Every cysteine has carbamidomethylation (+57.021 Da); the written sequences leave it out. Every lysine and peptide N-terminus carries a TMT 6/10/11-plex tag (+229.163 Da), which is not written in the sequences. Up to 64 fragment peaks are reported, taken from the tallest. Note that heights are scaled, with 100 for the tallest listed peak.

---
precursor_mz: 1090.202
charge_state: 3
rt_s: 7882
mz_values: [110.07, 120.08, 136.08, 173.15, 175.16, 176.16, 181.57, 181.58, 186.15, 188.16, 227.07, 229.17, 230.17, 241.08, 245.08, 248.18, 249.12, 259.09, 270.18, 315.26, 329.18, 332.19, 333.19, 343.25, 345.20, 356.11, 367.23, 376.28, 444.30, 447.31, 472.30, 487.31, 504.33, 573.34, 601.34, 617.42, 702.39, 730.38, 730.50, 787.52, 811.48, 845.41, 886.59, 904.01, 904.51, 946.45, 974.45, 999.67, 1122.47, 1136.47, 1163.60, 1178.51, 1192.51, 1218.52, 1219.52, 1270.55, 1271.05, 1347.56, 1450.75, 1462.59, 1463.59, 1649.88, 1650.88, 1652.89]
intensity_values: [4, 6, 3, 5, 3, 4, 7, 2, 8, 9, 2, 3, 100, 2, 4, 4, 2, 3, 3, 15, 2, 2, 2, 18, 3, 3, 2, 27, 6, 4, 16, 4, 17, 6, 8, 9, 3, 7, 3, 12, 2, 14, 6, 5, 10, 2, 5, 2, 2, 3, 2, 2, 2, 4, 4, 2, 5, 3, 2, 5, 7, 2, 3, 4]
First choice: LEEEDEDEEDGERGCTFLVGLIQK
Confidence in the match: high
Modified residues: only the fixed ones | Molecular formula: C133[13C]8H224N32[15N]2O52S | Monoisotopic mass: 3267.5859 Da | Bond coverage: 16 of 23 | Precursor neutral mass: 3267.584 Da
Peak labels:
376.28,y1+
504.33,y2+
617.42,y3+
730.50,y4+
787.52,y5+
886.59,y6+
999.67,y7+
904.01,y14++
343.25,b1+
472.30,b2+
601.34,b3+
730.38,b4+
845.41,b5+
974.45,b6+
1218.52,b8+
1347.56,b9+
1462.59,b10+
487.31,y2-NH3+
315.26,a1+
444.30,a2+
573.34,a3+
702.39,a4+
946.45,a6+
227.07,int. ED-H2O
241.08,int. EE-H2O
245.08,int. ED
249.12,int. TF
259.09,int. EE
270.18,int. LVG
120.08,immonium F
230.17,intact tag
904.51,y14++ isotope
1219.52,b8+ isotope
1463.59,b10+ isotope

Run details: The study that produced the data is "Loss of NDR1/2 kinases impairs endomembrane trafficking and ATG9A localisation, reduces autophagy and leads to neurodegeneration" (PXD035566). The analysed material came from Mus musculus. Conditions of this sample: strain: C57BL/6J background; material: hippocampus; time: postnatal day 20; extract: total proteome (phospho-enrichment flow-through), high-pH reversed-phase fraction; tmt mix: 5 control and 5 Ndr1/2 double knockout hippocampi; fraction: high-pH fraction 4. enzyme=trypsin. Spectra were recorded on Orbitrap Eclipse using HCD fragmentation.